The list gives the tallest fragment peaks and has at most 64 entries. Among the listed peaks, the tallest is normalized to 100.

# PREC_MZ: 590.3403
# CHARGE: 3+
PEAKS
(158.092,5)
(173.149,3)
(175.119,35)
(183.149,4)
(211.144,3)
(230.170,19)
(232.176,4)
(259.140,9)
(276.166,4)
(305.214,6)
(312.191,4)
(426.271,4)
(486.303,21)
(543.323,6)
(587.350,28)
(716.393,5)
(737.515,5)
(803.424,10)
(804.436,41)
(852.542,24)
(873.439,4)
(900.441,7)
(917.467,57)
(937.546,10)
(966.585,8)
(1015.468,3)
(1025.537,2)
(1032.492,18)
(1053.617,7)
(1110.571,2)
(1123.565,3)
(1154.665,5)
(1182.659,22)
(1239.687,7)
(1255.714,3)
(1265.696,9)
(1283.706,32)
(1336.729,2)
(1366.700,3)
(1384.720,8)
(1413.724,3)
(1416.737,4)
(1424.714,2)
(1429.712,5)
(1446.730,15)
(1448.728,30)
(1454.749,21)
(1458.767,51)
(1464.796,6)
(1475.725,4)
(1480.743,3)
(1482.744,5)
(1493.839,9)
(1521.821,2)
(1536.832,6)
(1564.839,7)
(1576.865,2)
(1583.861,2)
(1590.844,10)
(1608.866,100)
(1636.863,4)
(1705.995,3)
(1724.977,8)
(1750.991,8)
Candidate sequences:
#1 [+304.2071]-K[+304.2071]DNSETPLTR 99%
Modifications: a TMTpro tag on the N-terminus and a TMTpro tag on K1
Elemental formula: C63[13C]14H131N17[15N]4O25
Monoisotopic mass: 1767.9976 Da
Explained intensity: 45%
Backbone bonds with an ion: 8 of 9
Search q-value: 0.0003
Protein match: Ladinin-1 (Lad1, P57016)
Organism: Mus musculus
Neutral mass: 1767.999 Da
Order not shown by the fragments: P7-L8
Identified fragments: 158.092 = y1-NH3 | 175.119 = y1 | 183.149 = int. PL-CO | 211.144 = int. PL | 259.140 = y2-NH3 | 276.166 = y2 | 305.214 = intact tag | 312.191 = int. TPL | 486.303 = y4 | 587.350 = y5 | 716.393 = y6 | 737.515 = b1 | 803.424 = y7 | 852.542 = b2 | 900.441 = y8-NH3 | 917.467 = y8 | 966.585 = b3 | 1015.468 = y9-NH3 | 1032.492 = y9 | 1053.617 = b4 | 1154.665 = a5 | 1182.659 = b5 | 1255.714 = a6 | 1265.696 = b6-H2O | 1283.706 = b6 | 1493.839 = b8

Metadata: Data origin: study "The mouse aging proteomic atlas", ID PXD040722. The biological material was derived from Mus musculus. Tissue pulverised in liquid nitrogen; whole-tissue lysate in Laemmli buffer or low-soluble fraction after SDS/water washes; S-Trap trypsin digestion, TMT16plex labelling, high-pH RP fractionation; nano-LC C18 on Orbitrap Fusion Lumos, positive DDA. Sample details: strain: C57BL/6J; genotype: wild type; mixed in run: ages 6, 15, 24 and 30 months. The protein sample was treated with trypsin for digestion. These spectra were measured on Orbitrap Fusion Lumos.